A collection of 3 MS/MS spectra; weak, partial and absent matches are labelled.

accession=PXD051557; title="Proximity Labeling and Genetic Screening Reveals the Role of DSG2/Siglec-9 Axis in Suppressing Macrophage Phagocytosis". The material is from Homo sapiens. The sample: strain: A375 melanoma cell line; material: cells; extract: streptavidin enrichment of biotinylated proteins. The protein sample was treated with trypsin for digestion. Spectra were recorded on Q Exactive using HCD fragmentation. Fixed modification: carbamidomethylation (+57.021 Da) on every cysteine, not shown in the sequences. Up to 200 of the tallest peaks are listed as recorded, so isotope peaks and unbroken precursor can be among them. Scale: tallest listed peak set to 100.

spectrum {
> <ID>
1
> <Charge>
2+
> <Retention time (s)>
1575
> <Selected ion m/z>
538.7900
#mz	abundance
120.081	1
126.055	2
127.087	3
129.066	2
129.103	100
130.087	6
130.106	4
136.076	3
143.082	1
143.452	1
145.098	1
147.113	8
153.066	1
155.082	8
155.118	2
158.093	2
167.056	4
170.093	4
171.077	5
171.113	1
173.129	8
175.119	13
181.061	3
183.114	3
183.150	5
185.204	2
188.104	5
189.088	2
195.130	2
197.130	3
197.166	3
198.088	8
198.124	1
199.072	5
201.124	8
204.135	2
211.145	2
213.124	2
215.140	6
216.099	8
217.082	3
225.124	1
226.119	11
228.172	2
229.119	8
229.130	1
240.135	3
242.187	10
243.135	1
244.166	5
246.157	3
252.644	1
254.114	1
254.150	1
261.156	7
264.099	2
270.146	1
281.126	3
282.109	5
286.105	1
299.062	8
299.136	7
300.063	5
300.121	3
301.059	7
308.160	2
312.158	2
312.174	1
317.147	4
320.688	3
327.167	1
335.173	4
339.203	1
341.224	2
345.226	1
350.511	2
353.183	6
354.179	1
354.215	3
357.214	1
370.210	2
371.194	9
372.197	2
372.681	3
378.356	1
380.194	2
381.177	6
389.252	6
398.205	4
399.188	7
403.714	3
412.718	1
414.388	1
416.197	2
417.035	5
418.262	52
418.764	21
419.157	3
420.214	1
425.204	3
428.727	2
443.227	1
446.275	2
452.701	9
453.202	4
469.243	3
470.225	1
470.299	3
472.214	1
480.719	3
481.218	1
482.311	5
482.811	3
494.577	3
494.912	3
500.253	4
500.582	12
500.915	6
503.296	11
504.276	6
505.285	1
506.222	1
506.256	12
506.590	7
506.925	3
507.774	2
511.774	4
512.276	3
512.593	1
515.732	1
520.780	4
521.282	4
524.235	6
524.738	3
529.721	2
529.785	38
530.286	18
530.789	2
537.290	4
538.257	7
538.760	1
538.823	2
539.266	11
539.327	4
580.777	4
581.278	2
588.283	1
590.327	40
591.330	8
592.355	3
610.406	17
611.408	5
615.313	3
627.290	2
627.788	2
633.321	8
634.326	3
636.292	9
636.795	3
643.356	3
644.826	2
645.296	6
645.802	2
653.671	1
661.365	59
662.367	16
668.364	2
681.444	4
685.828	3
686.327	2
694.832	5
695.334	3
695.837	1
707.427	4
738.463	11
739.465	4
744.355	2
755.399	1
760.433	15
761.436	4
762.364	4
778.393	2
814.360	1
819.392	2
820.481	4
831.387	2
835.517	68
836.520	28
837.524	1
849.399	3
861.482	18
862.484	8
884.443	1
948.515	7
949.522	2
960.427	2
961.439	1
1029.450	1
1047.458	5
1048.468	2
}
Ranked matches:
1) QSTVASGTVAR [99%]
Intensity explained: 28%
Backbone bonds with an ion: 10 of 10
Protein match: Nucleolar GTP-binding protein 2 (GNL2, Q13823)
Specificity: one end was not made by the enzyme
Peak labels: y1-NH3 = 158.093; y1 = 175.119; a2 = 188.104; b2-H2O = 198.088; b2-NH3 = 199.072; b2 = 216.099; y2-NH3 = 229.130; y2 = 246.157; b3-H2O = 299.136; b3-NH3 = 300.121; b3 = 317.147; y3 = 345.226; b4-H2O = 398.205; b4-NH3 = 399.188; y4 = 446.275; b5-H2O = 469.243; b5-NH3 = 470.225; y5 = 503.296; precursor-H2O++ = 529.785; precursor-H2O++ 13C = 530.286; precursor-H2O++ 13C2 = 530.789; y6 = 590.327; y6 13C = 591.330; y7-H2O = 643.356; y7 = 661.365; y7 13C = 662.367; y8 = 760.433; y8 13C = 761.436; y9 = 861.482; y9 13C = 862.484; b10-H2O = 884.443; y10 = 948.515; y10 13C = 949.522

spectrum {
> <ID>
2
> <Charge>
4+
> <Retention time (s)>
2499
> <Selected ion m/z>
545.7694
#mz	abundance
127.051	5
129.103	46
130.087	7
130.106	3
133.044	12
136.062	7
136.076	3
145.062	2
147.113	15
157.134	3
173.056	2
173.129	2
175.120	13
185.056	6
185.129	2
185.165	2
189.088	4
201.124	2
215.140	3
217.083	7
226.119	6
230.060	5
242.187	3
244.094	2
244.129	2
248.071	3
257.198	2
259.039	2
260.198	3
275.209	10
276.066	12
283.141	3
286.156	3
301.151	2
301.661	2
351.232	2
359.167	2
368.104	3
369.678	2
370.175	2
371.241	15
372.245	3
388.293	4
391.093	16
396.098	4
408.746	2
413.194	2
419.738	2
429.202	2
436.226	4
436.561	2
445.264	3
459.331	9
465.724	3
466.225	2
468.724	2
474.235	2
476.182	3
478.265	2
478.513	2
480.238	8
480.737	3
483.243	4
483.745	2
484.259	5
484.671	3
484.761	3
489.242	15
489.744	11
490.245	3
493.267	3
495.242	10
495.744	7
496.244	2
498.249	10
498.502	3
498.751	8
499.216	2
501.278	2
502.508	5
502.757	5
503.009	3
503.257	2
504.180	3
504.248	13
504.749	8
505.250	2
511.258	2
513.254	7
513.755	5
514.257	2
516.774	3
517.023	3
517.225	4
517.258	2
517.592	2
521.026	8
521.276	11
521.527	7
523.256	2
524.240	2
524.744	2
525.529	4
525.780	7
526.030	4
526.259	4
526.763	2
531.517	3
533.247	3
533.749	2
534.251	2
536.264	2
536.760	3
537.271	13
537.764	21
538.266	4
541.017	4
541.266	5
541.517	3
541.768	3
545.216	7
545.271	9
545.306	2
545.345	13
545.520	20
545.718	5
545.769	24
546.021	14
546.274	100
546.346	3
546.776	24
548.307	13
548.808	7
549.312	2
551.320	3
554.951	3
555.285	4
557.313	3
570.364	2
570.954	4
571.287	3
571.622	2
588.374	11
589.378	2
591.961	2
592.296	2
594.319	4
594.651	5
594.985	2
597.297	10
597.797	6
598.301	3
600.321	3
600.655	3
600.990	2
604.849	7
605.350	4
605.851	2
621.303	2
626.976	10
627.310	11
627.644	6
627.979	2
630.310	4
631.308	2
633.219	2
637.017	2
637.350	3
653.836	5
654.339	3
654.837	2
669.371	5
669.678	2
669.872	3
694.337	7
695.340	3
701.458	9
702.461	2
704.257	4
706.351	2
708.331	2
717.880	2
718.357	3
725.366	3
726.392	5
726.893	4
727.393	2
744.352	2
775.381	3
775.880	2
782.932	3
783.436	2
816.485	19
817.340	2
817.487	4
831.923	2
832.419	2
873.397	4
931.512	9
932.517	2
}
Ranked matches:
1) YYRFNEELRAVDSEYPK isolated at M+1 [60%]
Peak labels: y1-H2O = 129.103; y1-NH3 = 130.087; y1-H2O 13C = 130.106; immonium Y = 136.076; y1 = 147.113; y6++ = 369.678; y6++ 13C = 370.175; y11+++ = 436.226; y11+++ 13C = 436.561; b3 = 483.243; y13+++ = 517.258; y13+++ 13C = 517.592; y4 = 536.264; y4 13C = 537.271; precursor-H2O++++ = 541.017; precursor-NH3++++ = 541.266; precursor-NH3++++ 13C = 541.517; precursor-NH3++++ 13C2 = 541.768; precursor++++ = 545.520; precursor++++ 13C = 545.769; precursor++++ 13C2 = 546.021; b4 = 630.310; b4 13C = 631.308; y11++ = 653.836; y11++ 13C = 654.339; y11++ 13C2 = 654.837; y12++ = 718.357; b5 = 744.352; y13++ = 775.381; y13++ 13C = 775.880; b6 = 873.397

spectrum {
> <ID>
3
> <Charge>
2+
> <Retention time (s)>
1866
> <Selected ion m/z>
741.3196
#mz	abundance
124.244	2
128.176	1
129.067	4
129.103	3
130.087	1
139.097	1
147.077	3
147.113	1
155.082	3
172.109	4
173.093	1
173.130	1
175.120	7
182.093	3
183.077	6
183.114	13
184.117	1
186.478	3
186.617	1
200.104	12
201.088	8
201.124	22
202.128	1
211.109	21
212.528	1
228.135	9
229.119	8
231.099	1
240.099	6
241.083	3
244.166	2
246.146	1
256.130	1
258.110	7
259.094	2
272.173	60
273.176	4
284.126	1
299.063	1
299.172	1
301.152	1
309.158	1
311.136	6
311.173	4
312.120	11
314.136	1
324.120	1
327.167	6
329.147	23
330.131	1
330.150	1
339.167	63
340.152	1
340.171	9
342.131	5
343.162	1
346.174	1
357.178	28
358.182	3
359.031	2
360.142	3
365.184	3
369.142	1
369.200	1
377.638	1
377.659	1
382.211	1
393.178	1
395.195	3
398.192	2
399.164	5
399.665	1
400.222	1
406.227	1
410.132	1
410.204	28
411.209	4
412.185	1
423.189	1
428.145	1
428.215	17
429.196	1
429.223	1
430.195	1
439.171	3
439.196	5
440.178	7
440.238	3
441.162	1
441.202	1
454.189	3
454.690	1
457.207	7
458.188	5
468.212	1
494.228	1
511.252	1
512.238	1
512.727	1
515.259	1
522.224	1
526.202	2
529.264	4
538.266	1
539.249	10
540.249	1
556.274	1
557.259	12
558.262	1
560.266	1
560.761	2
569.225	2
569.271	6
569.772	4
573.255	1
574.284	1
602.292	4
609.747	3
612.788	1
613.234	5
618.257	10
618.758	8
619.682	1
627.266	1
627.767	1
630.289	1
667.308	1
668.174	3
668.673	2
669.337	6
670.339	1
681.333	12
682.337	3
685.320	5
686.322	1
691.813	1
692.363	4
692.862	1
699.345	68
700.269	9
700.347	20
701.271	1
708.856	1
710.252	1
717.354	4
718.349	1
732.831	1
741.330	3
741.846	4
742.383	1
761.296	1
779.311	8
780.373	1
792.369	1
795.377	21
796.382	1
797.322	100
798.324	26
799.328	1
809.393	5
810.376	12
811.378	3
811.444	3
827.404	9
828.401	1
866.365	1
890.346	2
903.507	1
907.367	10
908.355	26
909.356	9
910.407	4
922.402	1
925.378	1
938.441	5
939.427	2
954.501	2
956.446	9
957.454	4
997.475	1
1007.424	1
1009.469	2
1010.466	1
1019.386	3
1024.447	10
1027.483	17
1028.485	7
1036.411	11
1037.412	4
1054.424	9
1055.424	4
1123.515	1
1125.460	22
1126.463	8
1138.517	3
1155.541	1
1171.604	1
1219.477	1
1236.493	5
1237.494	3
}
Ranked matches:
1) EVQAEQPSSSS[Phospho]PR [98%]
Intensity explained: 72%
Backbone bonds with an ion: 11 of 12
Protein match: RNA-binding motif protein, X-linked 2 (RBMX2, Q9Y388)
Peak labels: int. QA-CO = 172.109; int. AE-CO = 173.093; y1 = 175.120; int. AE-H2O = 183.077; int. QA = 200.104; int. AE = 201.088; a2 = 201.124; a2 13C = 202.128; b2-H2O = 211.109; int. VQ = 228.135; b2 = 229.119; int. EQ-H2O = 240.099; int. EQ = 258.110; y2 = 272.173; y2 13C = 273.176; int. VQA = 299.172; int. QAE-H2O = 311.136; int. QAE = 329.147; int. QAE 13C = 330.150; b3-H2O = 339.167; b3-NH3 = 340.152; b3-H2O 13C = 340.171; b3 = 357.178; b3 13C = 358.182; y7++ = 399.164; y7++ 13C = 399.665; a4 = 400.222; b4-H2O = 410.204; b4-H2O 13C = 411.209; b4 = 428.215; b4 13C = 429.223; y3 = 439.171; y8-H2O++ = 454.189; y8-H2O++ 13C = 454.690; int. QAEQ = 457.207; y5-H3PO4 = 515.259; y4 = 526.202; a5 = 529.264; b5-H2O = 539.249; b5-H2O 13C = 540.249; b5 = 557.259; b5 13C = 558.262; y6-H3PO4 = 602.292; y5 = 613.234; y11-H2O++ = 618.257; y11-H2O++ 13C = 618.758; y11++ = 627.266; y11++ 13C = 627.767; b6-H2O = 667.308; b6 = 685.320; b6 13C = 686.322; y7-H3PO4 = 699.345; y6 = 700.269; y7-H3PO4 13C = 700.347; y6 13C = 701.271; y7-H2O = 779.311; y7 = 797.322; y7 13C = 798.324; y7 13C2 = 799.328; y8-H3PO4 = 827.404; y8-H3PO4 13C = 828.401; y8-H2O = 907.367; y8-NH3 = 908.355; y8-NH3 13C = 909.356; y8 = 925.378; y10-H3PO4 = 1027.483; y10-H3PO4 13C = 1028.485; y9-H2O = 1036.411; y9-H2O 13C = 1037.412; y9 = 1054.424; y9 13C = 1055.424; y10 = 1125.460; y10 13C = 1126.463; y11-H3PO4 = 1155.541; y11-NH3 = 1236.493; y11-NH3 13C = 1237.494